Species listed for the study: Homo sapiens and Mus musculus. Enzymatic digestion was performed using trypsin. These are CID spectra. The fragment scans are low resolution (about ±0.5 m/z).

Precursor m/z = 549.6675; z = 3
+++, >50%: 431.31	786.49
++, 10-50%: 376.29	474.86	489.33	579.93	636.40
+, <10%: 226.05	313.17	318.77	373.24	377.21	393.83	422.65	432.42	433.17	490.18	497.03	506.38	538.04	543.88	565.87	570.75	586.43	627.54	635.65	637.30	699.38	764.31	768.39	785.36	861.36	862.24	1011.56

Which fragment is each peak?
y1 +K[+229.1629] at 376.29; y2 +I at 489.33; y3 +F at 636.40; y3^2+ at 318.77; y5^2+ +PQ at 431.31; y6^2+ +S at 474.86; b4 at 699.38; b5 +S at 786.49; b5^2+ at 393.83; b7 +PQ at 1011.56; b7^2+ at 506.38; b8^2+ +F at 579.93; y1 13C at 377.21; y2 13C at 490.18; y3 13C at 637.30

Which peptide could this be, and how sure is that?
[+229.1629]-LDQISPQFIK[+229.1629]
Reliability: secure, 99%

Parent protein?
E3 ubiquitin-protein ligase RNF213 (Rnf213, E9Q555, Mus musculus), residues 1356 to 1365.

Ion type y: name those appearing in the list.
y1, y2, y3, y5 and y6.